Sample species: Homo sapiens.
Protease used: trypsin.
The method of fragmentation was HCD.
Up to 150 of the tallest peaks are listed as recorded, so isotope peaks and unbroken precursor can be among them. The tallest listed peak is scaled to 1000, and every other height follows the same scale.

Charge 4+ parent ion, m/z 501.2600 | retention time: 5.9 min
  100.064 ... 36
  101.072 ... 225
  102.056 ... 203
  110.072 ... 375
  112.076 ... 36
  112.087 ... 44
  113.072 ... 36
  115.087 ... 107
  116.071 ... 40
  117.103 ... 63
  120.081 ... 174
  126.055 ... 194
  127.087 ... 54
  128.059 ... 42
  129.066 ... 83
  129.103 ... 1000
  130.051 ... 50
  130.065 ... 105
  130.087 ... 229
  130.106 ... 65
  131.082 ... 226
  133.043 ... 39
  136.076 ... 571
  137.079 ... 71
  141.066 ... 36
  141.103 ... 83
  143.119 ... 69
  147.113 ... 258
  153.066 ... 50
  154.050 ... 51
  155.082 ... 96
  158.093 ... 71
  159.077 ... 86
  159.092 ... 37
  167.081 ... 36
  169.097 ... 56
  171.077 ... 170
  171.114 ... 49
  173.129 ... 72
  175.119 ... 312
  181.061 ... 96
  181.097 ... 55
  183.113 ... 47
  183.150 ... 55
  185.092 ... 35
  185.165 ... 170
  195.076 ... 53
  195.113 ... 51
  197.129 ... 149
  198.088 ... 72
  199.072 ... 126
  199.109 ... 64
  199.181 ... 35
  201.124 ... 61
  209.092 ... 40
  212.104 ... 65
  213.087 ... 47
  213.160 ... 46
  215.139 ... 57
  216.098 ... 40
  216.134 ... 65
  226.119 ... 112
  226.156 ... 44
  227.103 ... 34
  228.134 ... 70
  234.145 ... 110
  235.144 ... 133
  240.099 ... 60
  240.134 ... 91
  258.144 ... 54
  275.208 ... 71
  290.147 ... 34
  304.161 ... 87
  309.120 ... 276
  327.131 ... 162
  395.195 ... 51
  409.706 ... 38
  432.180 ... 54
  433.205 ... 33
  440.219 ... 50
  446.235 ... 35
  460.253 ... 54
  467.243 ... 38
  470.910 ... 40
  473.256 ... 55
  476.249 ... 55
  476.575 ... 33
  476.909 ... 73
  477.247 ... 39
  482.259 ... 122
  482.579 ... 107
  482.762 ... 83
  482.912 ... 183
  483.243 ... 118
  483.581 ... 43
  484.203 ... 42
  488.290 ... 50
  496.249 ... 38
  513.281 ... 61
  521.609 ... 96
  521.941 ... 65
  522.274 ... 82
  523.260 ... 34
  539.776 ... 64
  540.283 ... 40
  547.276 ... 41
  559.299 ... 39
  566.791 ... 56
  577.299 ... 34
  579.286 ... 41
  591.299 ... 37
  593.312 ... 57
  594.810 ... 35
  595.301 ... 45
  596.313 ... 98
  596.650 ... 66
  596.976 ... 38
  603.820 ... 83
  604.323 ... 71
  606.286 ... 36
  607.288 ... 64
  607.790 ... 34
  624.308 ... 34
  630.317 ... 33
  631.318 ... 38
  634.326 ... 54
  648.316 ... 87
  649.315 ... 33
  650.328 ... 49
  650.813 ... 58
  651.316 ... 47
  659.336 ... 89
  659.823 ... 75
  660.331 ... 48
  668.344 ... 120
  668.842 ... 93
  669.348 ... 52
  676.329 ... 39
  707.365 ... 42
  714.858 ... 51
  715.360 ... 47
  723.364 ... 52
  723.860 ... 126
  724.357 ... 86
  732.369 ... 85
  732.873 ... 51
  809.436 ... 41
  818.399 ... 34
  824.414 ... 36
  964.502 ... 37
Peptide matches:
#1 (pyro)-QSQLVQEKDHLRGEHSK (0.99)
PTMs: cyclisation to pyroglutamate on the N-terminus
Calculated monoisotopic mass: 2001.0028 Da
Mass error: +4.0 ppm
Share of listed intensity explained: 41%
Backbone bonds with an ion: 10 of 16
Order taken from the database: Q1-S2, H10-H15
Peak annotations:
m/z 129.10: y1-H2O+
m/z 110.07: imm. H
m/z 309.12: b3-H2O+
m/z 147.11: y1+
m/z 130.09: y1-NH3+
m/z 101.07: imm. Q
m/z 102.06: imm. E
m/z 171.08: a2+
m/z 327.13: b3+
m/z 199.07: b2+
m/z 723.86: y12-NH3++
m/z 482.26: y8++
m/z 668.34: y11++
m/z 234.15: y2+
m/z 521.61: y13+++
m/z 181.06: b2-H2O+
m/z 668.84: y11++ M+1
m/z 659.34: y11-H2O++
m/z 724.36: y12-NH3++ M+1
m/z 732.37: y12++
m/z 603.82: y10++
m/z 482.76: y8++ M+1
m/z 522.27: y13+++ M+2
m/z 659.82: y11-NH3++
m/z 604.32: y10++ M+1
m/z 521.94: y13+++ M+1
m/z 216.13: y2-H2O+
m/z 539.78: y9++
m/z 473.26: y8-H2O++
m/z 669.35: y11++ M+2
m/z 723.36: y12-H2O++
m/z 714.86: b12-NH3++
m/z 732.87: y12++ M+1
m/z 440.22: b4+
m/z 660.33: y11-NH3++ M+1
m/z 715.36: b12-NH3++ M+1
m/z 595.30: y10-NH3++
m/z 112.09: imm. R-NH3
m/z 809.44: y7-NH3+
m/z 540.28: y9++ M+1
m/z 559.30: y14+++
m/z 594.81: y10-H2O++